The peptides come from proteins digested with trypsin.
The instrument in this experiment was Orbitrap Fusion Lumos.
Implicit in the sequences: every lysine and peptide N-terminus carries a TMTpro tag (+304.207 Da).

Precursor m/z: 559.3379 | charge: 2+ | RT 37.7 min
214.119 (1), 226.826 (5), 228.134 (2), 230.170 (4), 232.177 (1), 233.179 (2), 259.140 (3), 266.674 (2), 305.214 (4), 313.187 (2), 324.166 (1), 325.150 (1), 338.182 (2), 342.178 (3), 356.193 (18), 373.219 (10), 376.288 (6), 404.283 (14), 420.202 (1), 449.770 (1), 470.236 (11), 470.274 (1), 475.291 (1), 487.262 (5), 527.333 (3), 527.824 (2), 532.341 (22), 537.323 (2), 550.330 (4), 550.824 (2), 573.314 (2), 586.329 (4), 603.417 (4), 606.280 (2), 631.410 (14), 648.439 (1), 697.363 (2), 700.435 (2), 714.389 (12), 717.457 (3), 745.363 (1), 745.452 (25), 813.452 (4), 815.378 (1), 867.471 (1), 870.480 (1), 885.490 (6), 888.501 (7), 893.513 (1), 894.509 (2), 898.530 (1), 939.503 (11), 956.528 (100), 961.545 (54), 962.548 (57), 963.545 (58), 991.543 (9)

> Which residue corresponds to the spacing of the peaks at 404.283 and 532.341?
It works out to 128.058, which fits glutamine (Q) (residue mass 128.059).

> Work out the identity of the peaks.
m/z 373.219: y3
m/z 487.262: y4
m/z 586.329: y5
m/z 714.389: y6
m/z 404.283: b1
m/z 532.341: b2
m/z 631.410: b3
m/z 745.452: b4
m/z 259.140: y2-NH3
m/z 356.193: y3-NH3
m/z 470.236: y4-NH3
m/z 697.363: y6-NH3
m/z 376.288: a1
m/z 603.417: a3
m/z 717.457: a4
m/z 550.330: prec-H2O^2
m/z 550.824: prec-NH3^2
m/z 342.178: QVN internal
m/z 305.214: tag ion

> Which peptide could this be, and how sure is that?
VQVNPTR
Probability correct: 0.95

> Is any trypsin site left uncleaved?
Missed sites: 0.

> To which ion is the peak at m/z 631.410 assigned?
Peak at m/z 631.410, assigned b3: the first 3 residues (VQV), charge 1+.

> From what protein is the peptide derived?
Fimbrial assembly membrane protein (pilN, Q6MPI9), residues 139 to 145.

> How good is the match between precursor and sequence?
Calc. m/z 559.3361, error +3.3 ppm.